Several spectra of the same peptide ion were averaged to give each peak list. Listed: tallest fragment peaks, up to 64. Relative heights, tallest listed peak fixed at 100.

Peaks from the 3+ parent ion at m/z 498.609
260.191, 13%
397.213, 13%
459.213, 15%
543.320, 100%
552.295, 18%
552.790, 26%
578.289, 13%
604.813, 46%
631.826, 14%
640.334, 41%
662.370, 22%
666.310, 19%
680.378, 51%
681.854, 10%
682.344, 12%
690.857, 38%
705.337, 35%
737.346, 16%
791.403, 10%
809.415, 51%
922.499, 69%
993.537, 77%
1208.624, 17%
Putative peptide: ITASQALEHPWLK
How sure: 0.99
Mods: none | Monoisotopic mass: 1492.8038 Da | Matched intensity: 83% | Cleavages seen: 9 of 12 | Residues the ladder does not order: S4-Q5, P10-W11, L12-K13
Identified fragments:
260.191, 13% "y2+"
397.213, 13% "internal PWL"
459.213, 15% "?"
543.320, 100% "y4+"
552.295, 18% "y9-H2O++"
552.790, 26% "y9-NH3++"
578.289, 13% "?"
604.813, 46% "y10++"
631.826, 14% "y11-NH3++"
640.334, 41% "y11++"
662.370, 22% "?"
666.310, 19% "?"
680.378, 51% "y5+"
681.854, 10% "y12-H2O++"
682.344, 12% "y12-NH3++"
690.857, 38% "y12++"
705.337, 35% "?"
737.346, 16% "?"
791.403, 10% "y6-H2O+"
809.415, 51% "y6+"
922.499, 69% "y7+"
993.537, 77% "y8+"
1208.624, 17% "y10+"

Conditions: Organism: Zea mays. Fragmented by CID.